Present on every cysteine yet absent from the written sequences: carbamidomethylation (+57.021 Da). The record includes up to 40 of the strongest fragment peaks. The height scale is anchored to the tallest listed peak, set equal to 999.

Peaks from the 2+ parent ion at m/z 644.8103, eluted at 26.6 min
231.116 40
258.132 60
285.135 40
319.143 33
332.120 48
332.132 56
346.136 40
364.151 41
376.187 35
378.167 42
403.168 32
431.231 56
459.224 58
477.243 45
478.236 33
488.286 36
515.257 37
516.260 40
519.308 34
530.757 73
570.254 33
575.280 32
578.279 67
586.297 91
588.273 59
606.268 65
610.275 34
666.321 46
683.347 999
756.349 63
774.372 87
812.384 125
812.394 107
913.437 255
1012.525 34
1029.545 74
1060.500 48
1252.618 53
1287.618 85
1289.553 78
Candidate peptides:
* LDFTEPAPQDR 0.99
Modified residues: none
Elemental formula: C56H85N15O20
Calculated mass: 1287.6095 Da
Mass error: -2.7 ppm
Bonds covered: 7 of 10
Protein: Homospermidine synthase (BruAb2_0078, Q57A05)
Protein's organism: Brucella abortus
Neutral mass: 1287.606 Da
Peak assignments:
285.14  y5-NH3²⁺
364.15  internal DFT
376.19  b3
378.17  internal FTE
459.22  b4-H2O
477.24  b4
515.26  y4
530.76  y9²⁺
578.28  a5
586.30  y5
588.27  y10²⁺
606.27  b5
666.32  y6-NH3
683.35  y6
756.35  b7-H2O
774.37  b7
812.39  y7
913.44  y8
1060.50  y9

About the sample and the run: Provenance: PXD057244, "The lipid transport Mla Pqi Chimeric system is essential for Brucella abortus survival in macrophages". Species: Brucella abortus. Experimental condition: material: cell lysate; extract: Strep-tag affinity pull-down of MpcA (MagStrep XT beads). Digestion enzyme: trypsin. Data were collected on timsTOF Pro.